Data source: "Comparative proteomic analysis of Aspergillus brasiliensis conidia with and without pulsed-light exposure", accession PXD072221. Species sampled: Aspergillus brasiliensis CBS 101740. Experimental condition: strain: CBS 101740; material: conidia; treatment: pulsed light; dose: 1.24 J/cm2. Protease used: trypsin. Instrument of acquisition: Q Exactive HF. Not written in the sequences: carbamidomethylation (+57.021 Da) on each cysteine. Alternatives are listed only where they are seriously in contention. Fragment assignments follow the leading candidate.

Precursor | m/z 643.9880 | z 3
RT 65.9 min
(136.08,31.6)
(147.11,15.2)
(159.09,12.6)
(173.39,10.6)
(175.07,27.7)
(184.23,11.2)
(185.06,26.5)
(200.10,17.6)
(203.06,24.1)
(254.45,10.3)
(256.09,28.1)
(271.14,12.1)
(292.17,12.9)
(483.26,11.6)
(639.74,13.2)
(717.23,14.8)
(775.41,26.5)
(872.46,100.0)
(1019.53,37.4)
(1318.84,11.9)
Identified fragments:
imm(Y)	136.08
y1	147.11
imm(W)	159.09
a2	175.07
b2-H2O	185.06
internal-AQ	200.10
b2	203.06
b3-H2O	256.09
internal-AQA	271.14
internal-YK	292.17
internal-PGSQL	483.26
y7	775.41
y8	872.46
y9	1019.53
Suggested sequence: DSAQAFYKFPGSQLGWK [good, 90%]
PTMs: none
Elemental formula: C91H128N22O25
Precursor mass error: +0.0 ppm
Intensity explained: 84%
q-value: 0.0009
Protein's organism: Aspergillus brasiliensis
Observed mass: 1928.942 Da